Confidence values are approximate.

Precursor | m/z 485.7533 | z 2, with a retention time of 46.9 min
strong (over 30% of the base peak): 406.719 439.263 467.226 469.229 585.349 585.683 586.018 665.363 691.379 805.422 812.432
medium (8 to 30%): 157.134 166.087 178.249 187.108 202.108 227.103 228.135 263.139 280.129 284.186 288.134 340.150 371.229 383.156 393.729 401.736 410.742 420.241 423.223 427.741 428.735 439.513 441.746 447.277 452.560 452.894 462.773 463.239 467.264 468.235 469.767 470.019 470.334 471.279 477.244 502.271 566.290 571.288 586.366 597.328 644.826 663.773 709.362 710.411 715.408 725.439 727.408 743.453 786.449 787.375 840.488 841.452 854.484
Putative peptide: ASFGKSINF, good, 95%
PTMs: none; Formula: C45H67N11O13; Mass error: +0.1 ppm; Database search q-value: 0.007; Taxon: Homo sapiens; Neutral mass: 969.492 Da
Peak identities: y1 = 166.087 | y2 = 280.129 | b3-H2O = 288.134 | y7 2+ = 406.719 | precursor-NH3 2+ = 477.244 | y6 = 665.363 | b7 = 691.379 | b8 = 805.422 | y7 = 812.432

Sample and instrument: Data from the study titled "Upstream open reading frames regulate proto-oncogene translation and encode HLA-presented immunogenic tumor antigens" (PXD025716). Biological source: Homo sapiens. The experiment did not involve protease digestion of the sample. Tandem mass spectra were obtained by CID.